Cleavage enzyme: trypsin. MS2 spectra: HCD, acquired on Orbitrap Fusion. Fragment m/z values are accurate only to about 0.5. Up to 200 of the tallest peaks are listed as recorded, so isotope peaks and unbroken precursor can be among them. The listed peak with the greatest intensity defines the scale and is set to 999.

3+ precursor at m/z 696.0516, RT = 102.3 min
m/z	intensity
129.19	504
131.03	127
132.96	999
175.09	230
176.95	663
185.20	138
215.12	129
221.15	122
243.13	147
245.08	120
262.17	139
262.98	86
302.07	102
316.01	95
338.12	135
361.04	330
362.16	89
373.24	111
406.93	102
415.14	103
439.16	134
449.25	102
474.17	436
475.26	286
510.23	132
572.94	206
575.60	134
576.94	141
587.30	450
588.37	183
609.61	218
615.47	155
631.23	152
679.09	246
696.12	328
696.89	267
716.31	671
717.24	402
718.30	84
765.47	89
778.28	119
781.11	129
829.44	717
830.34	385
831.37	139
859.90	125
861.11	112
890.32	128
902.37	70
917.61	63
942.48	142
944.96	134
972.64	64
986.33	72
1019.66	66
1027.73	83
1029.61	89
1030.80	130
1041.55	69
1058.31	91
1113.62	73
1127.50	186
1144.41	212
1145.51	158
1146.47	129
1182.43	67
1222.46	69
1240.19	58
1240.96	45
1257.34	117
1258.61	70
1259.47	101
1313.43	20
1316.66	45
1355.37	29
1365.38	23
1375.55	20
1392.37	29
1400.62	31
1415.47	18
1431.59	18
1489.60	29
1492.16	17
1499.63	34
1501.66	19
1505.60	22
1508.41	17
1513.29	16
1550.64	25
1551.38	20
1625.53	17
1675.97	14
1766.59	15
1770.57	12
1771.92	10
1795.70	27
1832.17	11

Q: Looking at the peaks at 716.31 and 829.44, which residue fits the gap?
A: The gap comes to 113.13. The residue that fits is leucine or isoleucine (L/I), residue mass 113.08.

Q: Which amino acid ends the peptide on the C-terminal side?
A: R = arginine.

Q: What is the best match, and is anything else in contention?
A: GAIKGLGTDEDSLIEILVSR (prob. 99%)

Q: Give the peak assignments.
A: y1 (175.09) | y2-NH3 (245.08) | y2 (262.17) | y3 (361.04) | y3 isotope (362.16) | y7++ (415.14) | y4 (474.17) | y10++ or b12++ (572.94) | y5 (587.30) | y5 isotope (588.37) | y6 (716.31) | y6 isotope (717.24) | y7 (829.44) | y8 (942.48) | y9 (1029.61) | y10-NH3 or b12-NH3 (1127.50) | b12 (1144.41) | b12 isotope (1145.51) | y13 (1489.60) | b15 (1499.63)

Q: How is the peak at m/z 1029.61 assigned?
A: Peak m/z 1029.61 -> y9: the last 9 residues (SLIEILVSR), charge 1+.

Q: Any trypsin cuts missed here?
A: 1 (after K4).